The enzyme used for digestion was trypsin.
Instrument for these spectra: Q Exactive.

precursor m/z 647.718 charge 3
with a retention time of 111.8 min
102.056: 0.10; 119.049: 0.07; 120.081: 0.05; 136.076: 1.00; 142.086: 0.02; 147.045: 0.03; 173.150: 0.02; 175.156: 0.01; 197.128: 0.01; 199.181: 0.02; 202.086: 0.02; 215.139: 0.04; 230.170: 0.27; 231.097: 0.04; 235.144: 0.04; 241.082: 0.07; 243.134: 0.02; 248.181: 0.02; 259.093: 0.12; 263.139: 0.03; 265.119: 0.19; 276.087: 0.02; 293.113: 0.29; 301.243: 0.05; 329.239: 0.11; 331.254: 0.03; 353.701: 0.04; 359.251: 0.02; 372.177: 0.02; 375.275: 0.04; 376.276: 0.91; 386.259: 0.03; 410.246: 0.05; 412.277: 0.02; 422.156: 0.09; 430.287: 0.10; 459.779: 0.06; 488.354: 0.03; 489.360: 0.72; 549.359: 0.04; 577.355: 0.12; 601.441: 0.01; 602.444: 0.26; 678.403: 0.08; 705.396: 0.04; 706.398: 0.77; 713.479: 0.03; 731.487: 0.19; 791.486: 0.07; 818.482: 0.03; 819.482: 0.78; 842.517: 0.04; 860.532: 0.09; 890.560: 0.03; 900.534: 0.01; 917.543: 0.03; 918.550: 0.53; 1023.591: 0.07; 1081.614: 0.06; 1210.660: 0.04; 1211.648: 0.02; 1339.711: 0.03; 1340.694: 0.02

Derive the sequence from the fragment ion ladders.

The precursor at m/z 647.718 with charge 3+ has a neutral mass of 1940.132 Da.

y series, C-terminal residue first, counted from water plus a proton (19.018):
y1 376.276: +357.258 = K(+229.16)
y2 489.360: +113.084 = L/I
y3 602.444: +113.084 = L/I
y4 731.487: +129.043 = E
y5 860.532: +129.045 = E
y6 1023.591: +163.059 = Y
The last y ion falls 917.55 short of MH+, which corresponds to a stretch of undetermined residues

Series: b; read from: N-terminus; start: a proton (1.007):
b1 329.239: +328.232 = V with the terminal +229.16
b2 430.287: +101.048 = T
b3 577.355: +147.068 = F
b4 706.398: +129.043 = E
b5 819.482: +113.084 = L/I
b6 918.550: +99.068 = V
b7 1081.614: +163.064 = Y
b8 1210.660: +129.046 = E
b9 1339.711: +129.051 = E
Last b -> MH+ - H2O (whole peptide): 583.42 = a stretch of undetermined residues

Record: peptide (+229.16)-VTFELVYEELLK(+229.16), matched; mass 1940.128 Da, calculated. The ladders do not distinguish L from I.

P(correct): 99%
Labelled peaks: 376.28 is y1 +K(+229.16) | 489.36 is y2 +L | 602.44 is y3 +L | 731.49 is y4 +E | 860.53 is y5 +E | 1023.59 is y6 +Y | 329.24 is b1 +(+229.16)-V | 430.29 is b2 +T | 577.36 is b3 +F | 706.40 is b4 +E | 819.48 is b5 +L | 918.55 is b6 +V | 1081.61 is b7 +Y | 1210.66 is b8 +E | 1339.71 is b9 +E | 359.25 is y1-NH3 | 713.48 is y4-H2O | 842.52 is y5-H2O | 412.28 is b2-H2O | 900.53 is b6-H2O | 301.24 is a1 | 549.36 is a3 | 678.40 is a4 | 791.49 is a5 | 890.56 is a6 | 215.14 is int(EL-CO) | 231.10 is int(EE-CO) | 235.14 is int(VY-CO) | 241.08 is int(EE-H2O) | 243.13 is int(EL) | 259.09 is int(EE) | 263.14 is int(VY) | 265.12 is int(YE-CO) | 293.11 is int(YE) | 372.18 is int(EEL) | 422.16 is int(YEE) | 102.06 is immonium E | 120.08 is immonium F | 136.08 is immonium Y | 230.17 is cleaved tag